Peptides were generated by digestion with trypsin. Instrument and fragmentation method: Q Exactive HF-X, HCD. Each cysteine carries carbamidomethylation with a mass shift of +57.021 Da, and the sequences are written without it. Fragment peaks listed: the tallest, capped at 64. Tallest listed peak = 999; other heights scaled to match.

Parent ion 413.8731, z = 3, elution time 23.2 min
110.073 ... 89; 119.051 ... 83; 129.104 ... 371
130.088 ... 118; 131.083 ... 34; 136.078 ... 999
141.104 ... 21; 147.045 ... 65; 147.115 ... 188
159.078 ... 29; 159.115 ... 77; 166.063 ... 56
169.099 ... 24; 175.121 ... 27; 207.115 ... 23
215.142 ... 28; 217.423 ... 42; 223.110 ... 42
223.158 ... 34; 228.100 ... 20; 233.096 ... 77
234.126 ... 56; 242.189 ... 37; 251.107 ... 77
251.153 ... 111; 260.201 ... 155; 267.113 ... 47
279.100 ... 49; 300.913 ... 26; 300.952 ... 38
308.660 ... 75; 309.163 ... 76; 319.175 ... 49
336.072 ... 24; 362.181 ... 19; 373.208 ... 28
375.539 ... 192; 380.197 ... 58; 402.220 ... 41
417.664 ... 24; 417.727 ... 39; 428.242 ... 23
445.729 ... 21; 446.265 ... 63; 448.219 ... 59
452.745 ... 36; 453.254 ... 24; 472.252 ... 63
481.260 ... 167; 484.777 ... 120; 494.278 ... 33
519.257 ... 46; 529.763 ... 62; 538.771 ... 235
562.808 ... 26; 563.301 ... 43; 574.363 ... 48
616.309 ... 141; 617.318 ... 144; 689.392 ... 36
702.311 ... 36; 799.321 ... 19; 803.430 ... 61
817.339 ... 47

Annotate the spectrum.
147.115 y1+ +K, 260.201 y2+ +I, 446.265 y4+ +GE, 574.363 y5+ +K, 689.392 y6+ +D, 803.430 y7+ +N, 402.220 y7++, 452.745 y8++ +T, 481.260 y9++ +G, 538.771 y10++ +D, 279.100 b2+ +YD, 129.104 y1-H2O+, 130.088 y1-NH3+, 242.189 y2-H2O+, 472.252 y9-H2O++, 529.763 y10-H2O++, 417.664 b8-NH3++, 251.107 a2+, 131.083 GT-CO internal, 159.078 GT internal, 136.078 imm(Y)

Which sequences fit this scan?
YDGTNDKGEIK (prob. 95%)
Likely interfering peptide: LHELKPAEGSR (3+), giving 175.121 y1+, 251.153 b2+, 319.175 y3+, 380.197 b3+, 448.219 y4+, 519.257 y5+, 616.309 y6+